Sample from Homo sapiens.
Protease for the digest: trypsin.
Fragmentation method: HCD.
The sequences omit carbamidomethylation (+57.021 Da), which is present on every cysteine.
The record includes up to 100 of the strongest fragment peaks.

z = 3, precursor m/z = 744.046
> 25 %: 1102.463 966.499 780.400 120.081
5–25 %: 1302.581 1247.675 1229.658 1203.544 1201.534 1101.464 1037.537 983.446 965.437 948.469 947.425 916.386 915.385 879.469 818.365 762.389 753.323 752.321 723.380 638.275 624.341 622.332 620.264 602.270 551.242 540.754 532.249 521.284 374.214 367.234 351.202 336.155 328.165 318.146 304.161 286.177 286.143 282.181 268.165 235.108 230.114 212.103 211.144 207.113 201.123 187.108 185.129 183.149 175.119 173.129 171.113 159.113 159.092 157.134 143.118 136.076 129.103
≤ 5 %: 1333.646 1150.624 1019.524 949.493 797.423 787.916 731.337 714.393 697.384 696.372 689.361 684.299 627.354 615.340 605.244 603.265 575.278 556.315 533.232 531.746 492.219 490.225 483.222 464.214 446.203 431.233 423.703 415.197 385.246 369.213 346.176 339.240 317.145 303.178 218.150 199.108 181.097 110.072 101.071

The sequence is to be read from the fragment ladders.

From precursor m/z 744.046 and charge 3+, the neutral mass comes to 2229.116 Da.

y series, read from the C-terminus, starting from water plus a proton (19.018):
y1 175.119: +156.101 = R
y2 303.178: +128.059 = Q
y3 374.214: +71.036 = A
y4 521.284: +147.070 = F
y5 622.332: +101.048 = T
y6 723.380: +101.048 = T
y7 780.400: +57.020 = G
y8 879.469: +99.069 = V
y9 966.499: +87.030 = S
y10 1037.537: +71.038 = A
y11 1150.624: +113.087 = L/I
y12 1247.675: +97.051 = P
From the last y ion up to MH+: 982.45 = unidentified residues

b series, N-terminal end first, starting from the mass of a proton (1.007):
b2 235.108: +234.101 = possibly A + Y, or F + S, or H + P (order not shown)
b3 336.155: +101.047 = T
b4 464.214: +128.059 = Q
b5 551.242: +87.028 = S
b6 638.275: +87.033 = S
b ion 983.446: +345.171 = unidentified residues

Sequence with mass gaps: {234.101}TQSS{345.171}PLASVGTTFAQR. L stands for leucine or isoleucine, which have the same mass.

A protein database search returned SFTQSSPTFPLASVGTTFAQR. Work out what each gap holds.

234.101 = SF (calculated 234.100)
345.171 = PTF (calculated 345.169)
Calculated mass 2229.107 Da; observed 2229.116 Da.

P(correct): 99%
Marked peaks: 175.119 y1 | 303.178 y2 | 374.214 y3 | 521.284 y4 | 622.332 y5 | 723.380 y6 | 780.400 y7 | 879.469 y8 | 966.499 y9 | 1037.537 y10 | 1150.624 y11 | 1247.675 y12 | 624.341 y12 2+ | 235.108 b2 | 336.155 b3 | 464.214 b4 | 551.242 b5 | 638.275 b6 | 983.446 b9 | 762.389 y7-H2O | 431.233 y8-H2O 2+ | 1019.524 y10-H2O | 1229.658 y12-H2O | 615.340 y12-H2O 2+ | 689.361 y13-NH3 2+ | 787.916 y15-H2O 2+ | 318.146 b3-H2O | 446.203 b4-H2O | 533.232 b5-H2O | 620.264 b6-H2O | 818.365 b8-H2O | 965.437 b9-H2O | 1333.646 b13-H2O | 207.113 a2 | 159.113 SV-CO internal | 171.113 PT-CO internal | 181.097 PT-H2O internal | 183.149 PL-CO internal | 187.108 SV internal | 199.108 PT internal | 211.144 PL internal | 212.103 TQ-H2O internal | 230.114 TQ internal | 282.181 PLA internal | 317.145 TQS internal | 328.165 PTF-H2O internal | 346.176 PTF internal | 369.213 PLAS internal | 556.315 PTFPL internal | 627.354 PTFPLA internal | 101.071 Q immonium | 120.081 F immonium
Probably mixed in: AITVWYFDADER, 2+, precursor 743.35. Ions: 185.129 b2 | 286.177 b3 | 304.161 y2 | 385.246 b4 | 490.225 y4 | 752.321 y6 | 915.385 y7 | 1101.464 y8